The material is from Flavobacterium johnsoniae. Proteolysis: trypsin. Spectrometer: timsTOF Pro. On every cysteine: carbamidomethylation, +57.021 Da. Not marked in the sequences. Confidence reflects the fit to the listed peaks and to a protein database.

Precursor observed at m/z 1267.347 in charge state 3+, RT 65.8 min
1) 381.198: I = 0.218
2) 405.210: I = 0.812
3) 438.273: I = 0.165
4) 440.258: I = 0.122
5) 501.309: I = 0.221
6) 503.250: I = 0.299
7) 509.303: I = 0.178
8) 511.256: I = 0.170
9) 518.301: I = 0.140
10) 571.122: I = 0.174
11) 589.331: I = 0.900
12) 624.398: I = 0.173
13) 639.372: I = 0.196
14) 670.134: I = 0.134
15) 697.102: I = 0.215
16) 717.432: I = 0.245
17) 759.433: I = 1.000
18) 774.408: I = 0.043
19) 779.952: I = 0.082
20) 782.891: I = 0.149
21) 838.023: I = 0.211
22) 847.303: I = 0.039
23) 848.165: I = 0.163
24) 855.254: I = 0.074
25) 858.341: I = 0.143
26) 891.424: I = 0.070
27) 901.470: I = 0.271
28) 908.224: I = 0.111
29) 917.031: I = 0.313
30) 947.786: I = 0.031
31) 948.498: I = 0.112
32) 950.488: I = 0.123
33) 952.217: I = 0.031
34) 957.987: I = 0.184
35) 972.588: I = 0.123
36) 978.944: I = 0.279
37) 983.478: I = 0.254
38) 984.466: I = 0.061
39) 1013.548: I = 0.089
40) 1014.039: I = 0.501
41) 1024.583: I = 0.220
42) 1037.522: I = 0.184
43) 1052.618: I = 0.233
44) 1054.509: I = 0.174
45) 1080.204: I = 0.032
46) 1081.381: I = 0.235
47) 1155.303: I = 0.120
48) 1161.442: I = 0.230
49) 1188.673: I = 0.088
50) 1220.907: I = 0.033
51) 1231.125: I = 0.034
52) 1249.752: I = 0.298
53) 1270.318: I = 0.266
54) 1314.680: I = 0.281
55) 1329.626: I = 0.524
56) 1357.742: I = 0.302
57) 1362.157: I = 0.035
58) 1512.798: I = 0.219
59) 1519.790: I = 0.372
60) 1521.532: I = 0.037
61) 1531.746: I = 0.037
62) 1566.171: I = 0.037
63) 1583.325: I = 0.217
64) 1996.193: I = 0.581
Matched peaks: 405.210 is y3, 438.273 is PIVQ internal, 518.301 is y4, 589.331 is y5, 759.433 is y7, 774.408 is y15-NH3^2, 983.478 is b8, 1054.509 is b9
Interpretation: IFYTLTDEAPLLATYSLLPIVQAFTSTAGIAIETR, 0.60
Observed mass: 3799.019 Da